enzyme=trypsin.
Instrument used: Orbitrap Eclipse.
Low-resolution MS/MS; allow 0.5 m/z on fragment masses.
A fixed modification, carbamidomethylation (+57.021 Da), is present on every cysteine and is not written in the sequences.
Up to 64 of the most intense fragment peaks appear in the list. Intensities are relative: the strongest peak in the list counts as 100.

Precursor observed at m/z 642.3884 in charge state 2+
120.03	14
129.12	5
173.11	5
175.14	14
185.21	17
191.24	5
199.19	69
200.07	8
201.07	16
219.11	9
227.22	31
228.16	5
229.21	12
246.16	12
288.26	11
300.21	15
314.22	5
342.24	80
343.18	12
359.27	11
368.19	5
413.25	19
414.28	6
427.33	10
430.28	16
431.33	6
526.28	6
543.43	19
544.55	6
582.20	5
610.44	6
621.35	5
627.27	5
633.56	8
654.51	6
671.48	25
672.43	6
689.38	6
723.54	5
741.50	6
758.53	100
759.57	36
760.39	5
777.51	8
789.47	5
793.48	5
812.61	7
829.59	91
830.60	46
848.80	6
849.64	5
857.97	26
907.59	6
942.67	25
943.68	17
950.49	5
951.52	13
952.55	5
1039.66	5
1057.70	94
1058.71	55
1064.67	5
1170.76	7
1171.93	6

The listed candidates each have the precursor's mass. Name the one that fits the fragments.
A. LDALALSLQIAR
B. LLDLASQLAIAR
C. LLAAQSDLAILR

Candidate B. Compare the matched b and y ions: 7 for A, 15 for B and 6 for C.

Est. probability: 99%
Fragment matches: 175.14 [y1], 246.16 [y2], 359.27 [y3], 430.28 [y4], 543.43 [y5], 671.48 [y6], 758.53 [y7], 829.59 [y8], 942.67 [y9], 1057.70 [y10], 1170.76 [y11], 227.22 [b2], 342.24 [b3], 229.21 [y2-NH3], 413.25 [y4-NH3], 654.51 [y6-NH3], 812.61 [y8-NH3], 1039.66 [y10-H2O], 723.54 [b7-H2O], 907.59 [b9-H2O], 199.19 [a2], 314.22 [a3], 427.33 [a4], 633.56 [p-H2O²⁺], 414.28 [y4-NH3 13C], 431.33 [y4 13C], 544.55 [y5 13C], 672.43 [y6 13C], 759.57 [y7 13C], 830.60 [y8 13C], 943.68 [y9 13C], 1058.71 [y10 13C]